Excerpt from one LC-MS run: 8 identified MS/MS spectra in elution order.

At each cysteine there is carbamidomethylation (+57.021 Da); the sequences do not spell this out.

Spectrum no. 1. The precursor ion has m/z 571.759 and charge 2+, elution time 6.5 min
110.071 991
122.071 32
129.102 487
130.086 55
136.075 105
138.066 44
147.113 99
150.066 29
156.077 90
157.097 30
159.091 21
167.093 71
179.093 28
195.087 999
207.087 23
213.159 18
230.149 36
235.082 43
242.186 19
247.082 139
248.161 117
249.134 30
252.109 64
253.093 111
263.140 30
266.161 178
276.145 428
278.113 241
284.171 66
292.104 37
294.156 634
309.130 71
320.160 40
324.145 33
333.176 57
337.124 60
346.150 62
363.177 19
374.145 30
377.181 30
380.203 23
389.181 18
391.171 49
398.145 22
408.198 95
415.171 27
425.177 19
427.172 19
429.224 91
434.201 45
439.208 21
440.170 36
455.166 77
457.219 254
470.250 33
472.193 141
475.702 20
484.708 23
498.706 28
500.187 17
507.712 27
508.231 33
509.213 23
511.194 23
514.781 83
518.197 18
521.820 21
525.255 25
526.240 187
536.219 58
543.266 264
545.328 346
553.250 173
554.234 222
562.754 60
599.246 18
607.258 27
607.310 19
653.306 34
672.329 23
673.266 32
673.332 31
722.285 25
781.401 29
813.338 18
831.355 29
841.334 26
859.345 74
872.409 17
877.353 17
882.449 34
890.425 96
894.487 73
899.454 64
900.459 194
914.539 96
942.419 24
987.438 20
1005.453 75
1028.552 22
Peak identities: 110.071 -> imm H; 129.102 -> y1-H2O; 130.086 -> y1-NH3; 147.113 -> y1; 159.091 -> imm W; 235.082 -> b2-H2O; 253.093 -> b2; 266.161 -> y2-H2O; 284.171 -> y2; 292.104 -> b3-H2O; 408.198 -> y6-H2O++; 470.250 -> y3; 498.706 -> b8++; 518.197 -> b5-H2O; 562.754 -> precursor-H2O++; 607.310 -> y4; 673.266 -> b6; 831.355 -> a7; 841.334 -> b7-H2O; 859.345 -> b7; 872.409 -> y7-H2O; 890.425 -> y7; 987.438 -> y8-H2O; 1005.453 -> y8
Match: HN[Deamidated]GPEHWHK
Assignment confidence: 0.90

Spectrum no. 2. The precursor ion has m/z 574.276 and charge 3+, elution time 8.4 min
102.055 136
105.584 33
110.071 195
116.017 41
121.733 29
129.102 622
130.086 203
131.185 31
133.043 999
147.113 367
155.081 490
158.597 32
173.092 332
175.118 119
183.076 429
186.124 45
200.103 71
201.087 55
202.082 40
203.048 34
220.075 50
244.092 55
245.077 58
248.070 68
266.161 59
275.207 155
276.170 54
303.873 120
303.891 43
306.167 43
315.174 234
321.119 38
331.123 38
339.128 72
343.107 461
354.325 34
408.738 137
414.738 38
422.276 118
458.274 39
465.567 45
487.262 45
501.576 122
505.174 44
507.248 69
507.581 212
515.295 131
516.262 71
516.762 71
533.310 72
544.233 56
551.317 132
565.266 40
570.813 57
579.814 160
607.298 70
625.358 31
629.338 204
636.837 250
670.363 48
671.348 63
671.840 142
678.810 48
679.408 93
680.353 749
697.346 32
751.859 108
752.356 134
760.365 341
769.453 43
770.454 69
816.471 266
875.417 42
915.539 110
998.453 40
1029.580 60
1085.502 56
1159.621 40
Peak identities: 102.055 -> a1; 110.071 -> imm H; 129.102 -> y1-H2O; 130.086 -> y1-NH3; 133.043 -> imm C(cam); 147.113 -> y1; 173.092 -> a2; 183.076 -> b2-H2O; 201.087 -> b2; 202.082 -> SN internal; 220.075 -> CS-CO internal; 244.092 -> NE internal; 248.070 -> CS internal; 266.161 -> HK internal; 275.207 -> y2; 276.170 -> FK internal; 331.123 -> SNE internal; 343.107 -> b3-H2O; 408.738 -> y6++; 422.276 -> y3; 458.274 -> y7++; 507.248 -> y12+++; 507.581 -> y12+++ 13C; 515.295 -> y8++; 533.310 -> y4-H2O; 551.317 -> y4; 570.813 -> y9-H2O++; 579.814 -> y9++; 636.837 -> y10++; 671.348 -> y11-H2O++; 671.840 -> y11-NH3++; 679.408 -> y5; 680.353 -> y11++; 751.859 -> y12-NH3++; 752.356 -> y12-NH3++ 13C; 760.365 -> y12++; 816.471 -> y6; 915.539 -> y7; 1029.580 -> y8
Match: EACSNENVHKEFKK isolated at M+1
Assignment confidence: 0.99

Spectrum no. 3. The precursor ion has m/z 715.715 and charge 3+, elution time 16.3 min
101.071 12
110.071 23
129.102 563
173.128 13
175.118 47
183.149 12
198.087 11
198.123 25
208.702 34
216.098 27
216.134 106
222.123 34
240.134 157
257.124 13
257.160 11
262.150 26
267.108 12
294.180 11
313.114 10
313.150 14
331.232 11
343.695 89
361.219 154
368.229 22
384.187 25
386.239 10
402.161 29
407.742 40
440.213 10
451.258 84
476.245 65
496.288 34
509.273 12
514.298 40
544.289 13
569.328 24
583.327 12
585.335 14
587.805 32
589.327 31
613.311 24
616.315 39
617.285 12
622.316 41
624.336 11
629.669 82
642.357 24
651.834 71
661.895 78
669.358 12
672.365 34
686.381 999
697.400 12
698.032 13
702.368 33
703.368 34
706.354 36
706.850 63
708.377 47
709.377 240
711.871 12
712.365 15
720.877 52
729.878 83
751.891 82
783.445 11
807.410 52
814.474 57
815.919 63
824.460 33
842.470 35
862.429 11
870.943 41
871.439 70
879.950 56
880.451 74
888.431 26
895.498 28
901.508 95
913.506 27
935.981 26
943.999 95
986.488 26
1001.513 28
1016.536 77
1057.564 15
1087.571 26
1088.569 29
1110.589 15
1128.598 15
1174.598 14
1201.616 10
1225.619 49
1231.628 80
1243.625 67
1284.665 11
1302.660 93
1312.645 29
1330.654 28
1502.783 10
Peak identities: 101.071 -> imm Q; 175.118 -> y1; 198.087 -> QS-H2O internal; 198.123 -> SK-H2O internal; 216.098 -> QS internal; 216.134 -> SK internal; 240.134 -> b2-H2O; 257.124 -> QQ internal; 257.160 -> KQ internal; 262.150 -> y2; 343.695 -> y6++; 361.219 -> y3; 368.229 -> b3-H2O; 386.239 -> b3; 407.742 -> y7++; 451.258 -> y8++; 476.245 -> y4; 496.288 -> b4-H2O; 514.298 -> b4; 544.289 -> y10++; 587.805 -> y11++; 589.327 -> y5; 613.311 -> b12-H2O++; 616.315 -> y12++; 622.316 -> b12++; 629.669 -> y18+++; 642.357 -> b5; 651.834 -> y13++; 669.358 -> y6-NH3; 672.365 -> y19+++; 686.381 -> y6; 708.377 -> y14++; 709.377 -> precursor-H2O+++; 712.365 -> b6-NH3; 720.877 -> b14-H2O++; 729.878 -> b14++; 751.891 -> y15++; 807.410 -> y16-NH3++; 814.474 -> y7; 815.919 -> y16++; 824.460 -> b7-H2O; 842.470 -> b7; 870.943 -> y17-H2O++; 871.439 -> y17-NH3++; 879.950 -> y17++; 880.451 -> y17++ 13C; 895.498 -> b8-H2O; 901.508 -> y8; 913.506 -> b8; 943.999 -> y18++; 1016.536 -> y9; 1057.564 -> b10; 1087.571 -> y10; 1088.569 -> y10 13C; 1110.589 -> b11-H2O; 1128.598 -> b11; 1174.598 -> y11; 1225.619 -> b12-H2O; 1231.628 -> y12; 1243.625 -> b12; 1302.660 -> y13; 1312.645 -> b13-H2O; 1330.654 -> b13; 1502.783 -> y15
Match: EKKQQSIAGSADSKPIDVSR isolated at M+1
Assignment confidence: 0.99

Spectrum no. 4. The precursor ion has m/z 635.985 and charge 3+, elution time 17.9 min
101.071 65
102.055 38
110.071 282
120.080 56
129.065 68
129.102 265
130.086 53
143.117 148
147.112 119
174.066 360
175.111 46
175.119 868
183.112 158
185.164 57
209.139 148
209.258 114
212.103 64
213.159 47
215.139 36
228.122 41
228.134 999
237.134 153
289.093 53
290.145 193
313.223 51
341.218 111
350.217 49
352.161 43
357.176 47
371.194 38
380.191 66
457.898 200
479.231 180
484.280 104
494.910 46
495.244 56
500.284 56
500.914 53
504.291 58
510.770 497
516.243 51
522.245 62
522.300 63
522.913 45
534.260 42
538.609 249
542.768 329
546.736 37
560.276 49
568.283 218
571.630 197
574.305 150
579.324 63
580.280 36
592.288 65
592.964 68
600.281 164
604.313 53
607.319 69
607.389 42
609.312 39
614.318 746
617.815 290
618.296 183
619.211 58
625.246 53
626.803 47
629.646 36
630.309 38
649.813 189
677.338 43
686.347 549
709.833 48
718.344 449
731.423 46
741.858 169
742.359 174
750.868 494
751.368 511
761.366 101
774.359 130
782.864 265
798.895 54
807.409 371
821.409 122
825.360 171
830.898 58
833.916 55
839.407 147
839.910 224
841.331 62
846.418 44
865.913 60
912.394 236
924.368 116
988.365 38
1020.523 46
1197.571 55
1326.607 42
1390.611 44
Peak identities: 101.071 -> a2; 102.055 -> imm E; 110.071 -> imm H; 129.065 -> b2; 175.119 -> y1; 228.134 -> b3; 290.145 -> y2; 313.223 -> a4; 341.218 -> b4; 352.161 -> HVD internal; 380.191 -> IEH internal; 500.284 -> y4; 510.770 -> y9-CH4SO++; 534.260 -> y9-NH3++; 542.768 -> y9++; 568.283 -> y10-CH4SO++; 579.324 -> a6; 592.964 -> y15+++; 600.281 -> y10++; 607.319 -> b6; 614.318 -> precursor-CH4SO+++; 617.815 -> y11-CH4SO++; 629.646 -> precursor-H2O+++; 649.813 -> y11++; 686.347 -> y12-CH4SO++; 709.833 -> y12-NH3++; 718.344 -> y12++; 750.868 -> y13-CH4SO++; 751.368 -> y13-CH4SO++ 13C; 774.359 -> y13-NH3++; 782.864 -> y13++; 807.409 -> y14-CH4SO++; 821.409 -> b8; 830.898 -> y14-NH3++; 839.407 -> y14++; 839.910 -> y14++ 13C; 865.913 -> b16++; 1020.523 -> y9-CH4SO
Match: GAVIEHVDHSGM[Oxidation]RPLDR isolated at M+1
Assignment confidence: 0.95

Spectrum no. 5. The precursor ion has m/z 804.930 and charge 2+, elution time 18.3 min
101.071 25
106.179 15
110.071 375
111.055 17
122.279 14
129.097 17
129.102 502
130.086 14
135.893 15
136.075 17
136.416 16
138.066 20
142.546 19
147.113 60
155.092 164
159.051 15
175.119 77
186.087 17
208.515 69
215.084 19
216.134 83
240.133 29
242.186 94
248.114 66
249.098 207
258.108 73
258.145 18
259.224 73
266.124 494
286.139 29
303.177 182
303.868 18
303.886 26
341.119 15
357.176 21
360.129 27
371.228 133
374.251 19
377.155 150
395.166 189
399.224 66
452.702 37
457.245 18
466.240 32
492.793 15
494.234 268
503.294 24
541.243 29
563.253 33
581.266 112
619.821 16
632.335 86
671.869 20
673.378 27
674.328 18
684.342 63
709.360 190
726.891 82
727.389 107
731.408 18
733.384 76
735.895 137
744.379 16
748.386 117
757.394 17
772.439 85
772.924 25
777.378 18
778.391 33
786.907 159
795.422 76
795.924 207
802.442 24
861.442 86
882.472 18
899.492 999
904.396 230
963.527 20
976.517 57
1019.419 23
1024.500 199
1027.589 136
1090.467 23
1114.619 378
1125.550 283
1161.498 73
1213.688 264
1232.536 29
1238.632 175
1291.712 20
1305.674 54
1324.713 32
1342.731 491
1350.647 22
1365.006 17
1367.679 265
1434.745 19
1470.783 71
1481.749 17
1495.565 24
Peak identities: 101.071 -> imm Q; 110.071 -> imm H; 175.119 -> y1; 216.134 -> SK internal; 240.133 -> AVS-H2O internal; 248.114 -> b2-H2O; 249.098 -> b2-NH3; 258.108 -> QE internal; 258.145 -> AVS internal; 266.124 -> b2; 303.177 -> y2; 357.176 -> QEV internal; 371.228 -> AVSL internal; 377.155 -> b3-H2O; 395.166 -> b3; 466.240 -> a4; 494.234 -> b4; 563.253 -> b5-H2O; 581.266 -> b5; 632.335 -> y5; 671.869 -> y12++; 709.360 -> b6; 726.891 -> y13-H2O++; 727.389 -> y13-NH3++; 731.408 -> y6; 735.895 -> y13++; 795.422 -> precursor-H2O++; 795.924 -> precursor-H2O++ 13C; 802.442 -> y7; 882.472 -> y8-NH3; 899.492 -> y8; 976.517 -> b9; 1027.589 -> y9; 1114.619 -> y10; 1213.688 -> y11; 1305.674 -> b12; 1324.713 -> y12-H2O; 1342.731 -> y12; 1470.783 -> y13
Match: HQEVSKPAVSLEQR isolated at M+1
Assignment confidence: 0.99

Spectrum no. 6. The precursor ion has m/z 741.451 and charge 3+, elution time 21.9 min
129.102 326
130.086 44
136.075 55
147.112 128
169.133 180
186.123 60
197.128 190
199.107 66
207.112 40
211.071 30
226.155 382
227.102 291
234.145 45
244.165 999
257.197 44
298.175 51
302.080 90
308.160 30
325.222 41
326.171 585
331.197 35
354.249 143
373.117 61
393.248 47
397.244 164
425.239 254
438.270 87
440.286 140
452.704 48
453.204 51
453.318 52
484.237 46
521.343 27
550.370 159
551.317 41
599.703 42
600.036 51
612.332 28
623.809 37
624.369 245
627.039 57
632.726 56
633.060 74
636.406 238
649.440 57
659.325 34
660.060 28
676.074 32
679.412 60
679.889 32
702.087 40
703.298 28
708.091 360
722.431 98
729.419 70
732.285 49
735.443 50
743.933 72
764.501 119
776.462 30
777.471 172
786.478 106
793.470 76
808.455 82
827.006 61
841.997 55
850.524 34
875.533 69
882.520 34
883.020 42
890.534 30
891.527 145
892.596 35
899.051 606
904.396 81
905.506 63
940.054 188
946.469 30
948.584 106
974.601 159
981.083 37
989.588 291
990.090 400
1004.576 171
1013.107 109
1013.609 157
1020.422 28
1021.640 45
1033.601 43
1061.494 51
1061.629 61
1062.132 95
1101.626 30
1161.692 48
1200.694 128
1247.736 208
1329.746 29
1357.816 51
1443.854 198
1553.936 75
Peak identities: 129.102 -> y1-H2O; 130.086 -> y1-NH3; 147.112 -> y1; 169.133 -> a2; 197.128 -> b2; 199.107 -> PE-CO internal; 226.155 -> y2-H2O; 227.102 -> PE internal; 244.165 -> y2; 257.197 -> KK internal; 298.175 -> a3; 308.160 -> b3-H2O; 325.222 -> y3-H2O; 326.171 -> b3; 354.249 -> PKK internal; 393.248 -> PVPV internal; 397.244 -> a4; 425.239 -> b4; 438.270 -> b8++; 440.286 -> y4; 453.318 -> VPKK internal; 484.237 -> PEEK internal; 550.370 -> PKKPV internal; 551.317 -> PEVPK internal; 612.332 -> PEEKK internal; 624.369 -> y11++; 632.726 -> y17+++; 633.060 -> y17+++ 13C; 636.406 -> y6; 679.412 -> PEVPKK internal; 708.091 -> y19+++; 722.431 -> y13++; 729.419 -> b13++; 735.443 -> precursor-NH3+++; 764.501 -> y7; 777.471 -> y14-H2O++; 786.478 -> y14++; 793.470 -> b14++; 841.997 -> b15++; 850.524 -> y15++; 875.533 -> b8; 882.520 -> b16-H2O++; 883.020 -> b16-NH3++; 890.534 -> y16-NH3++; 891.527 -> b16++; 892.596 -> y8; 899.051 -> y16++; 940.054 -> b17++; 948.584 -> y17++; 974.601 -> b9; 981.083 -> b18-NH3++; 989.588 -> b18++; 990.090 -> b18++ 13C; 1013.107 -> y18++; 1013.609 -> y18++ 13C; 1021.640 -> y9; 1061.629 -> y19++; 1062.132 -> y19++ 13C; 1200.694 -> b11; 1247.736 -> y11; 1329.746 -> b12; 1443.854 -> y13; 1553.936 -> y14-H2O
Match: VPEVPKKPVPEEKKPVPVPK isolated at M+1
Assignment confidence: 0.99

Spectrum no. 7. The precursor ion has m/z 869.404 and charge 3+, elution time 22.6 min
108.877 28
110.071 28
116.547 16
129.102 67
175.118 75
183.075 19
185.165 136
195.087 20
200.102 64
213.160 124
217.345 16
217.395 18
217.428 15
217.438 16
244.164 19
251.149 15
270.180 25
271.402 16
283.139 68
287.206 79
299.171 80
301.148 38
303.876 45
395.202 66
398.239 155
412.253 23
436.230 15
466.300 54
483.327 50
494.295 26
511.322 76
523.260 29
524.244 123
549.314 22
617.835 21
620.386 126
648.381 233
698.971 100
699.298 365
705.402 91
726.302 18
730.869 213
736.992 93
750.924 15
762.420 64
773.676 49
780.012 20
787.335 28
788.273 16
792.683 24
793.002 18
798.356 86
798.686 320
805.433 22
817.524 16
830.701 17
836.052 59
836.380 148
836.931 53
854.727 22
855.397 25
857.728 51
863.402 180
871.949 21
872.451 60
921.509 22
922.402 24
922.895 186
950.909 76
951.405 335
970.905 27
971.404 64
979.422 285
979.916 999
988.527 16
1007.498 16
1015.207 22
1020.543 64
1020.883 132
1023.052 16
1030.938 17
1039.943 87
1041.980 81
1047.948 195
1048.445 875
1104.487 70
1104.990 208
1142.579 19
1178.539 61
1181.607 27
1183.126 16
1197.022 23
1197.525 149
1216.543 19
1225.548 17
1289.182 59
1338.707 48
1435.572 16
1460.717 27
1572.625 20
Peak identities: 110.071 -> imm H; 175.118 -> y1; 185.165 -> a2; 195.087 -> HG internal; 213.160 -> b2; 251.149 -> LH internal; 270.180 -> b3; 299.171 -> LGQ internal; 395.202 -> y3; 398.239 -> b4; 412.253 -> LGQL internal; 436.230 -> GQLH internal; 483.327 -> a5; 494.295 -> b5-NH3; 511.322 -> b5; 524.244 -> y4; 620.386 -> a6; 648.381 -> b6; 705.402 -> b7; 726.302 -> y6; 762.420 -> b8; 787.335 -> y14++; 798.686 -> y23+++; 836.380 -> y24+++; 863.402 -> precursor-H2O+++; 922.895 -> y17++; 951.405 -> y18++; 970.905 -> y19-H2O++; 971.404 -> y19-NH3++; 979.422 -> y8-NH3; 979.916 -> y19++; 1041.980 -> b21++; 1048.445 -> y20++; 1104.990 -> y21++; 1197.525 -> y23++; 1216.543 -> b24++
Match: VLGQLHGGPSSCSATGTNRSDQ[Deamidated]YGR
Assignment confidence: 0.98

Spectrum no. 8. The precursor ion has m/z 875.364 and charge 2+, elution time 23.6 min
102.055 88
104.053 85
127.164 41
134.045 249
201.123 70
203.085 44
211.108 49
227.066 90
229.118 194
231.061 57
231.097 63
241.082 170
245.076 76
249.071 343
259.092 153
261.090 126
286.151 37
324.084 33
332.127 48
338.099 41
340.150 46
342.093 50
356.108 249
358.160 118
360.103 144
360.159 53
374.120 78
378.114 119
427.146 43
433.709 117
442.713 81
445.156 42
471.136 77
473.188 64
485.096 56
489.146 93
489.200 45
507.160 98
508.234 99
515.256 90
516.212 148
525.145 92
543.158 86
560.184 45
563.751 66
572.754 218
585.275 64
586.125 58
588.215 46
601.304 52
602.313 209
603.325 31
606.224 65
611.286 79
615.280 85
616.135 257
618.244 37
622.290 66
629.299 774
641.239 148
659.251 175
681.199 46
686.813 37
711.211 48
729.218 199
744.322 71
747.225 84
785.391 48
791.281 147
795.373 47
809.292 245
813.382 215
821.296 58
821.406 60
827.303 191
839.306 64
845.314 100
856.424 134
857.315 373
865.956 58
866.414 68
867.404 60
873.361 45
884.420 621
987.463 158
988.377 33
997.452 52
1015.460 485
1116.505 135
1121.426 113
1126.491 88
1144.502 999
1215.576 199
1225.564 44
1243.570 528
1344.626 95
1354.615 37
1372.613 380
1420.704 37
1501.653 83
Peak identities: 102.055 -> a1; 104.053 -> imm M; 134.045 -> y1; 201.123 -> EV-CO internal; 203.085 -> AM internal; 211.108 -> EV-H2O internal; 227.066 -> ED-H2O internal; 229.118 -> EV internal; 231.061 -> y2-H2O; 231.097 -> EE-CO internal; 241.082 -> EE-H2O internal; 245.076 -> ED internal; 249.071 -> y2; 259.092 -> EE internal; 261.090 -> ME internal; 286.151 -> b2; 332.127 -> AME internal; 340.150 -> EVE-H2O internal; 356.108 -> EED-H2O internal; 358.160 -> EVE internal; 360.103 -> y3-H2O; 360.159 -> MEV internal; 374.120 -> EED internal; 378.114 -> y3; 433.709 -> b8-H2O++; 442.713 -> b8++; 473.188 -> VEED internal; 489.146 -> y4-H2O; 489.200 -> MEVE internal; 507.160 -> y4; 508.234 -> b9++; 515.256 -> b4; 516.212 -> PSAME internal; 563.751 -> b10-H2O++; 572.754 -> b10++; 588.215 -> y5-H2O; 601.304 -> a5; 606.224 -> y5; 611.286 -> b5-H2O; 615.280 -> PSAMEV internal; 622.290 -> b11++; 629.299 -> b5; 686.813 -> b12++; 785.391 -> a7; 795.373 -> b7-H2O; 813.382 -> b7; 856.424 -> a8; 866.414 -> b8-H2O; 884.420 -> b8; 987.463 -> a9; 997.452 -> b9-H2O; 1015.460 -> b9; 1116.505 -> a10; 1121.426 -> y10; 1126.491 -> b10-H2O; 1144.502 -> b10; 1215.576 -> a11; 1225.564 -> b11-H2O; 1243.570 -> b11; 1344.626 -> a12; 1372.613 -> b12; 1501.653 -> b13
Match: ERQTNPSAMEVEEDD
Assignment confidence: 0.99

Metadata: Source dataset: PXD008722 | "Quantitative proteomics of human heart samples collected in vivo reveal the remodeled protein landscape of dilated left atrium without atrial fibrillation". Taxon: Homo sapiens. Tissue homogenized, TCA precipitated, reduced/alkylated, Lys-C/trypsin in-solution digest, C18 SepPak desalting, high-pH reversed-phase prefractionation into 12 fractions; nano-LC C18 1 h gradient, Q Exactive HF, positive ESI, data-dependent Top12 HCD. Experimental condition: material: right atrium biopsy; clinical group: mitral valve regurgitation; fraction: 11. Protein cleavage by trypsin. Dissociation method: HCD.